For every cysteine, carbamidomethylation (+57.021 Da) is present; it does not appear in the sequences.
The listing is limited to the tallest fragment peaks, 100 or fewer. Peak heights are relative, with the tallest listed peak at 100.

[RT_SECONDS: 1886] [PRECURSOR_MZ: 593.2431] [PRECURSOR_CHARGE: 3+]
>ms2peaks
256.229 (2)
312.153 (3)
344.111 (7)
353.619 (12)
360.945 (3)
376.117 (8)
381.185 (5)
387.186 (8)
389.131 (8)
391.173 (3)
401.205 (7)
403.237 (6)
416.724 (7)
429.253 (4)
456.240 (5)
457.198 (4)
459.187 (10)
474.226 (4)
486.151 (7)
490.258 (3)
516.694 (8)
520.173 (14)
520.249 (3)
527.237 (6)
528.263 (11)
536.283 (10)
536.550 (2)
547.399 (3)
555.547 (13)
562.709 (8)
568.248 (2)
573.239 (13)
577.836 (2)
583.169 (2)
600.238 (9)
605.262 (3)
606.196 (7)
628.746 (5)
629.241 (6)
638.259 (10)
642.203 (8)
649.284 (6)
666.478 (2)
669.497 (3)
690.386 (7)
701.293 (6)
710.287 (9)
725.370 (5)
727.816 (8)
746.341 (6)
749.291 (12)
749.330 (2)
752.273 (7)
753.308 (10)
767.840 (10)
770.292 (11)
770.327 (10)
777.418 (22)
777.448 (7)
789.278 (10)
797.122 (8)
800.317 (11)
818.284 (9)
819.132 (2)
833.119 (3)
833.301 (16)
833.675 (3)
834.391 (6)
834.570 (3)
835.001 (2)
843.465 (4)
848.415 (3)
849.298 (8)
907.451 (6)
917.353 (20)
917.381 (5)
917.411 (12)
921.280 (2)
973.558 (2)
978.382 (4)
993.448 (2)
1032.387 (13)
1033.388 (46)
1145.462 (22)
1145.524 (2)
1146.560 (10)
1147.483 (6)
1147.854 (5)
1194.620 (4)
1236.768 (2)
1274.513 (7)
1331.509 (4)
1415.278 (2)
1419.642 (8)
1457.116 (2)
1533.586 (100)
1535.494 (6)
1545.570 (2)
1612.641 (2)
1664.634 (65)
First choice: IMDSGELDFY(ph)QHDK
P(correct): 0.99
Modified residues: phosphorylation on Y10
Molecular formula: C74H109N18O29PS
Calculated mass: 1776.7066 Da
Share of listed intensity explained: 39%
Bond coverage: 8 of 13
Source protein: Glucocorticoid modulatory element-binding protein 2 (GMEB2, Q9UKD1)
Position in protein: 156-169
Organism: Homo sapiens
Precursor neutral mass: 1776.707 Da
Stretches of unproven order: D3-S4, Y10-K14
Fragment assignments:
381.185 y(3)-H2O
387.186 int(SGEL)
389.131 int(DSGE)
459.187 y(6)²⁺
516.694 y(7)²⁺
555.547 y(13)³⁺
573.239 y(8)²⁺
628.746 y(9)-H2O²⁺
629.241 y(9)-NH3²⁺
746.341 b(7)
752.273 y(5)-H2O
770.292 y(5)
917.353 y(6)
1032.387 y(7)
1145.462 y(8)
1274.513 y(9)
1331.509 y(10)
1533.586 y(12)
1664.634 y(13)

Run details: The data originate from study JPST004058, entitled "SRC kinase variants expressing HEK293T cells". This one is from Homo sapiens. Proteins were cut into peptides with trypsin.